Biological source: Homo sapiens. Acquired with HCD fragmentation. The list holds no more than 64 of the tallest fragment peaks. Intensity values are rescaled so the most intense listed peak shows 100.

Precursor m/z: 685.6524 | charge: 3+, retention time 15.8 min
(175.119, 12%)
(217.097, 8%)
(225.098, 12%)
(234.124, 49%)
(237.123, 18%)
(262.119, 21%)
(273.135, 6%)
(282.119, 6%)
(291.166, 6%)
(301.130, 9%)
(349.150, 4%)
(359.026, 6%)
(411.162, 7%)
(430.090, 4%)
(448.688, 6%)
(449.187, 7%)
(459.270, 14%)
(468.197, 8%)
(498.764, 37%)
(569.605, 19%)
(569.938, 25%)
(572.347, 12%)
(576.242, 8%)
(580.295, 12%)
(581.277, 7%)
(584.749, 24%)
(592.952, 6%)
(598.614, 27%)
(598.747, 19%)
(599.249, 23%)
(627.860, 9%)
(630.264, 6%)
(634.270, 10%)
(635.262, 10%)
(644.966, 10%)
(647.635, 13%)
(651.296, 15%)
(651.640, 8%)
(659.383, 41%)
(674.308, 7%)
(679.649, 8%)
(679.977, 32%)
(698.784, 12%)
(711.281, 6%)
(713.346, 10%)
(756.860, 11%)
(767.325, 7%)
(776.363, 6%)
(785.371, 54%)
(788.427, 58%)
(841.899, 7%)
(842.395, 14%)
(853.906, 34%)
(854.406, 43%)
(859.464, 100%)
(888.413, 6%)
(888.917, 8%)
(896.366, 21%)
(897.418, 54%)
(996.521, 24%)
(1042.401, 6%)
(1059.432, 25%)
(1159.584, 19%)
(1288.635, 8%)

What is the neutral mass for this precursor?
It comes to 2053.935 Da, via (m/z − 1.00728) × 3.

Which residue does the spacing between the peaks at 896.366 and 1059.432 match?
The peaks are 163.066 apart, matching tyrosine (Y) with residue mass 163.063.

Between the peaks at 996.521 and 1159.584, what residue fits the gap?
They sit 163.063 apart, and that matches tyrosine (Y) (residue mass 163.063).

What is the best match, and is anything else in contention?
NFSHGSHEYHAESIANVR
Probability: 99%
Other possibilities: -

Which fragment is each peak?
y8 at 859.464, y7 at 788.427, y16(2+) at 897.418, y14(2+) at 785.371, a2 at 234.124, y15(2+) M+1 at 854.406, y6 at 659.383, y9(2+) at 498.764, y15(2+) at 853.906, prec-NH3(3+) at 679.977, y16(3+) at 598.614, y15(3+) M+1 at 569.938, b9 at 1059.432, y9 at 996.521, b10(2+) M+1 at 599.249, b8 at 896.366, b2 at 262.119, y10 at 1159.584, y15(3+) at 569.605, b10(2+) at 598.747, y4 at 459.270, y17(3+) at 647.635, b12(2+) at 698.784, y10(2+) at 580.295, y5 at 572.347, int. SH at 225.098, y1 at 175.119, y13(2+) at 756.860, b11(2+) at 634.270, y12(2+) at 713.346, int. YH at 301.130, b4-H2O at 468.197, prec-H2O(3+) at 679.649, y11 at 1288.635, y16-H2O(2+) M+1 at 888.917, int. GSHE at 411.162, b7 at 767.325, int. SHG at 282.119, y14-H2O(2+) at 776.363, b9-NH3 at 1042.401, b6 at 630.264, y16-H2O(2+) at 888.413, int. YH-CO at 273.135, b8(2+) at 448.688, b3 at 349.150